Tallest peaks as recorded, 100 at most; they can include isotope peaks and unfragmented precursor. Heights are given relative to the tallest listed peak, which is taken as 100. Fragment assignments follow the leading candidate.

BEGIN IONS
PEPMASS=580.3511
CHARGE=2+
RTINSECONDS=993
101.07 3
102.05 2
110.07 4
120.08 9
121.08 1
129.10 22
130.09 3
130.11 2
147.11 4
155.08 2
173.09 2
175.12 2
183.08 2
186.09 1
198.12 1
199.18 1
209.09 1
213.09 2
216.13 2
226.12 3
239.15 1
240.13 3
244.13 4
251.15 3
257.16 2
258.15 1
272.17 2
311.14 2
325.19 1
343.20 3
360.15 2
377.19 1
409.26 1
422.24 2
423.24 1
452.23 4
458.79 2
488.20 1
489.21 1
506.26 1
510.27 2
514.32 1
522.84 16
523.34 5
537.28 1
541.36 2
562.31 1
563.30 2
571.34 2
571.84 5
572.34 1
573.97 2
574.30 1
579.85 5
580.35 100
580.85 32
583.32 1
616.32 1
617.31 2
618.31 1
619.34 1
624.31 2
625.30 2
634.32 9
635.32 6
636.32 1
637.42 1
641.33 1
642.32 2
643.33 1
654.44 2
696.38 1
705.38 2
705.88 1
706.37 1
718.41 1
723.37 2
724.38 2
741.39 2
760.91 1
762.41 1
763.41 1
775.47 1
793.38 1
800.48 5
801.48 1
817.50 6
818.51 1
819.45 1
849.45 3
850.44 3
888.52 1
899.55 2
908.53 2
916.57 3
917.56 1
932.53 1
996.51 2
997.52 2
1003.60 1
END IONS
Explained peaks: 175.12 -> y1 | 216.13 -> a2 | 226.12 -> b2-H2O | 244.13 -> b2 | 272.17 -> y2 | 325.19 -> b3-H2O | 343.20 -> b3 | 409.26 -> y6(2+) | 458.79 -> y7(2+) | 506.26 -> b4 | 514.32 -> y8-NH3(2+) | 522.84 -> y8(2+) | 523.34 -> y4-H2O | 541.36 -> y4 | 571.34 -> precursor-H2O(2+) | 571.84 -> precursor-NH3(2+) | 572.34 -> precursor-NH3(2+) 13C | 580.35 -> precursor(2+) | 580.85 -> precursor(2+) 13C | 619.34 -> b5 | 637.42 -> y5-NH3 | 654.44 -> y5 | 800.48 -> y6-NH3 | 801.48 -> y6-NH3 13C | 817.50 -> y6 | 818.51 -> y6 13C | 888.52 -> b7 | 899.55 -> y7-NH3 | 916.57 -> y7
Sequences that fit:
1. DKVYLLRPR - 99%
PTMs: none
Elemental formula: C53H90N16O13
Calculated monoisotopic mass: 1158.6873 Da
Precursor mass error: +0.3 ppm
Matched intensity: 57%
Source protein: Peptidase U32 (Amuc_1288, B2URM8)
Residues: 410-418
Organism: Akkermansia muciniphila

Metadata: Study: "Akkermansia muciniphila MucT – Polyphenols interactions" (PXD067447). Derived from Akkermansia muciniphila ATCC BAA-835. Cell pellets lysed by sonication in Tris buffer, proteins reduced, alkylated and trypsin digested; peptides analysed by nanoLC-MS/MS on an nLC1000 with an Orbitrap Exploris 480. Sample conditions: strain: MucT (ATCC BAA-835); material: cells; medium: basal medium; treatment: vehicle control; time: 21 h. The proteins had been digested by trypsin. Which instrument and fragmentation? Orbitrap Exploris 480 and HCD.